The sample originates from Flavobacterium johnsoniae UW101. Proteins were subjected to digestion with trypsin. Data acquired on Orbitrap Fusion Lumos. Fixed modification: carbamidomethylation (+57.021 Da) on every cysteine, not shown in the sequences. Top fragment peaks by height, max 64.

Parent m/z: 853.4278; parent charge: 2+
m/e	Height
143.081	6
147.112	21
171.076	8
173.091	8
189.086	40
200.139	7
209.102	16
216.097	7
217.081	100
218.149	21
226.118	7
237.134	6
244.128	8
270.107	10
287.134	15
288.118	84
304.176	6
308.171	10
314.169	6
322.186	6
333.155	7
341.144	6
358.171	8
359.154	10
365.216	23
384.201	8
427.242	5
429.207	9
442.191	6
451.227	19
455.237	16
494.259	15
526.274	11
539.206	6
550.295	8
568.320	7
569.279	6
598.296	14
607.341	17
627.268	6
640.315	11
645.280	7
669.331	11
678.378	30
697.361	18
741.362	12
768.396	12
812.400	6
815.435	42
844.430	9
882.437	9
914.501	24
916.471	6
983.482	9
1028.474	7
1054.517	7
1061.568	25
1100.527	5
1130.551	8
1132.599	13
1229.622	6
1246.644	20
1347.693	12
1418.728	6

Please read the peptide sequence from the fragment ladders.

The precursor sits at m/z 853.4278 with charge 2+, so the neutral mass is 1704.841 Da.

y ions: C-terminus first, starting mass water plus a proton (19.018):
y1 147.112: +128.094 = K
y2 218.149: +71.037 = A
y3 365.216: +147.067 = F
y4 494.259: +129.043 = E
y5 607.341: +113.082 = L/I
y6 678.378: +71.037 = A
y7 815.435: +137.057 = H
y8 914.501: +99.066 = V
y9 1061.568: +147.067 = F
y10 1132.599: +71.031 = A
y11 1246.644: +114.045 = N
y12 1347.693: +101.049 = T
y13 1418.728: +71.035 = A
Delta (MH+ - last y): 287.12 = tentatively T + W, order unknown

b-ion series, N-terminus onward, starting at 1.007 (a proton):
b2 217.081: +216.074 = tentatively D + T, or E + S, order unknown
b3 288.118: +71.037 = A
b4 359.154: +71.036 = A
b(n) 645.280: +286.126 = residues not identified by this step
b(n) 1028.474: +383.194 = residues not identified by this step

Reading, N- to C-terminus: [216.074 Da]AATNAFVHALEFAK (unresolved stretches are given as masses). I and L are not distinguished.

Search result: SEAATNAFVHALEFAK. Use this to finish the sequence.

Gap 216.074 -> SE (216.075)
Whole peptide: calculated 1704.847 Da, measured 1704.841.

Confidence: 99%
Peaks accounted for:
b2: 217.081
b3: 288.118
y7: 815.435
a2: 189.086
y6: 678.378
y9: 1061.568
y8: 914.501
y3: 365.216
y1: 147.112
y2: 218.149
y11: 1246.644
internal HALE: 451.227
y5: 607.341
internal AFVH: 455.237
internal HA: 209.102
internal ATN: 287.134
y4: 494.259
y10: 1132.599
y12: 1347.693
b3-18: 270.107
internal VHA: 308.171
b4: 359.154
parent-18(2+): 844.430
internal AATN: 358.171
internal FVH: 384.201
internal AAT: 244.128
internal AT: 173.091
internal TN: 216.097
internal AAT-18: 226.118
y2-18: 200.139
b10: 1028.474
b7: 645.280
internal NAF: 333.155
b5-18: 442.191
b4-18: 341.144
internal AA: 143.081
internal HAL: 322.186
b7-18: 627.268
internal ALE: 314.169
y13: 1418.728
y11-17: 1229.622
internal VH: 237.134